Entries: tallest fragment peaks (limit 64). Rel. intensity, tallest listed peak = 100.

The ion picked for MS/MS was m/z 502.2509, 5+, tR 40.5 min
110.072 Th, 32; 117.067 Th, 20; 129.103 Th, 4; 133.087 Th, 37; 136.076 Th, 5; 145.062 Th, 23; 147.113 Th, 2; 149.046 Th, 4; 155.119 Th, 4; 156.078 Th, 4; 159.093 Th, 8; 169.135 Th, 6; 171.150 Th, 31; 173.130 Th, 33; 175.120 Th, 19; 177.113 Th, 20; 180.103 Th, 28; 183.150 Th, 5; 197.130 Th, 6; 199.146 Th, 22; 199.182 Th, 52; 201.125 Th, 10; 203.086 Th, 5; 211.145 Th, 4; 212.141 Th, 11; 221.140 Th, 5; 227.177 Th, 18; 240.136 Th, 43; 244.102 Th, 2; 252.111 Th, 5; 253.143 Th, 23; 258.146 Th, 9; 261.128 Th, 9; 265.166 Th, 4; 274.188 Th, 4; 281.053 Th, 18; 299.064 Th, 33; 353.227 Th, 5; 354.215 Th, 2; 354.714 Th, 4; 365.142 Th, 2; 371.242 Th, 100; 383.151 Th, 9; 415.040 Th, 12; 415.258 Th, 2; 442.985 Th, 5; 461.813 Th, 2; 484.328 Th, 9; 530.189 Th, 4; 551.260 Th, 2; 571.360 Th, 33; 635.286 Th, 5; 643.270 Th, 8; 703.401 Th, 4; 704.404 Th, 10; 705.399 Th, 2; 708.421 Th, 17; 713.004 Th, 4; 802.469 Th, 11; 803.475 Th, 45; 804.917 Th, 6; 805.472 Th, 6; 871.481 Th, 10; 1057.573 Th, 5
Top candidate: GSLLMM[Oxidation]NHPTNTHWYHSLPVR
Conf.: 0.55
Runners-up: GSLLM[Oxidation]MNHPTNTHWYHSLPVR (0.45)
These differ only in where the modification sits.
From protein: DNA oxidative demethylase ALKBH2 (ALKBH2, Q6NS38); Protein positions: 221-241; Precursor neutral mass: 2506.218 Da
Fragment annotation, assuming the first: 175.120 y1; 274.188 y2; 371.242 y3; 484.328 y4; 571.360 y5; 708.421 y6; 354.714 y6^2; 871.481 y7; 1057.573 y8; 145.062 b2; 258.146 b3; 713.004 b18^3; 354.215 y3-NH3; 240.136 b3-H2O; 117.067 a2; 530.189 int. MM[Oxidation]NH; 551.260 int. PTNTH; 110.072 immonium H; 136.076 immonium Y; 159.093 immonium W

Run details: The sample comes from Homo sapiens. Note that fragmentation was by HCD.